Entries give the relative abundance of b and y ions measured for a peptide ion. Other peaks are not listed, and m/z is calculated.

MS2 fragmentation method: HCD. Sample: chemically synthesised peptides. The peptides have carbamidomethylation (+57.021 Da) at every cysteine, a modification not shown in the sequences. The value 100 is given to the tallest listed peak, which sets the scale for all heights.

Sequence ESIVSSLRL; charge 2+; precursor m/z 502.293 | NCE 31
132.102 3 y1
217.082 11 b2
288.203 3 y2
330.166 8 b3
488.319 17 y4
575.351 100 y5
674.420 65 y6
787.504 18 y7
874.536 4 y8

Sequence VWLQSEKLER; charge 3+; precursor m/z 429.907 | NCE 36
175.119 31 y1
273.174 8 y4++
286.155 10 b2
304.162 14 y2
381.211 7 y6++
417.246 27 y3
436.237 29 b7++
445.241 6 y7++
492.779 2 b8++
501.783 12 y8++
545.341 31 y4
594.822 2 y9++
674.383 17 y5
761.415 100 y6
871.467 14 b7
889.474 50 y7
1002.558 16 y8

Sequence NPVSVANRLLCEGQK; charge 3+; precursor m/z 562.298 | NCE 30
147.113 8 y1
212.103 6 b2
311.171 10 b3
332.193 6 y3
559.293 11 y9++
594.811 71 y10++
621.266 6 y5
644.346 21 y11++
687.862 100 y12++
734.350 4 y6
737.396 33 y13++
785.922 6 y14++
847.434 3 y7

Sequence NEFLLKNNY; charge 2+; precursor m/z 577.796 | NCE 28
182.081 17 y1
244.093 100 b2
296.124 6 y2
382.719 1 y6++
391.161 77 b3
410.167 8 y3
456.253 3 y7++
504.245 20 b4
538.262 55 y4
651.346 70 y5
745.424 2 b6
764.430 52 y6
859.467 9 b7
911.499 80 y7
973.510 9 b8
1040.541 2 y8

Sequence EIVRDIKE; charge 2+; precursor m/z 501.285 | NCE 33
148.060 25 y1
243.134 57 b2
276.155 32 y2
389.239 14 y3
427.758 6 b7++
436.764 11 y7++
498.303 6 b4
613.330 100 b5
660.367 10 y5
726.414 48 b6
759.436 36 y6
854.509 25 b7
872.520 7 y7